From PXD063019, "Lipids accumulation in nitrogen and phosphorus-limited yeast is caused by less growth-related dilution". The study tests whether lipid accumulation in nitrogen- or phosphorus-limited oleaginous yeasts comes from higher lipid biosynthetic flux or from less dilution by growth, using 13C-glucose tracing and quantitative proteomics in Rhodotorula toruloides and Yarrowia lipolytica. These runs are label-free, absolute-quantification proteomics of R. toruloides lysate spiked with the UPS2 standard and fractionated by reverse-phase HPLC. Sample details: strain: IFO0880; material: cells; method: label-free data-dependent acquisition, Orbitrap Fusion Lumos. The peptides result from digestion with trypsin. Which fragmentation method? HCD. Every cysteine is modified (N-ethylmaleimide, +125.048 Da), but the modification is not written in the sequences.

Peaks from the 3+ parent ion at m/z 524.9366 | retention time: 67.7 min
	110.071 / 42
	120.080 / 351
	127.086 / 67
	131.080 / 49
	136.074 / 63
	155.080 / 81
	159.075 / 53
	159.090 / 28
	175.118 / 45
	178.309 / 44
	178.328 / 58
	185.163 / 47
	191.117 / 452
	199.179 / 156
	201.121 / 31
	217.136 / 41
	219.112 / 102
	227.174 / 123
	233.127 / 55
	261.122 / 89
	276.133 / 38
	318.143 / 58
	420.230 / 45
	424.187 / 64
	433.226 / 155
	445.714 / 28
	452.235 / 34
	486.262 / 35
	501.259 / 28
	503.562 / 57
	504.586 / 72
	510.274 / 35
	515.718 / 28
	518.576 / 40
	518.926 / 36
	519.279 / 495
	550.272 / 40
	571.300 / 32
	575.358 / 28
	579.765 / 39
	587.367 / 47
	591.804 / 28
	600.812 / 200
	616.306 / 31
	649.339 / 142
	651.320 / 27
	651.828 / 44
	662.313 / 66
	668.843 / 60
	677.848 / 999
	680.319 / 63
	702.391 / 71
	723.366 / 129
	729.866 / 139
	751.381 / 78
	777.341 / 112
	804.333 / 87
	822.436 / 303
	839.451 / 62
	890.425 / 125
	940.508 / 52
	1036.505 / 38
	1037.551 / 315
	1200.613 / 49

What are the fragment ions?
175.12 y1, 587.37 y4, 702.39 y5, 839.45 y6, 420.23 y6++, 1037.55 y8, 519.28 y8++, 1200.61 y9, 600.81 y9++, 649.34 y10++, 433.23 y10+++, 677.85 y11++, 452.24 y11+++, 751.38 y12++, 501.26 y12+++, 219.11 b2, 276.13 b3, 510.27 y8-H2O++, 591.80 y9-H2O++, 668.84 y11-H2O++, 191.12 a2, 127.09 GP-CO internal, 155.08 GP internal, 199.18 LL-CO internal, 227.17 LL internal, 233.13 PY-CO internal, 261.12 PY internal, 318.14 GPY internal, 110.07 Imm-H, 120.08 Imm-F, 136.07 Imm-Y, 159.09 Imm-W

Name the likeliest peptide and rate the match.
AFGPYPTHDLLWR 99%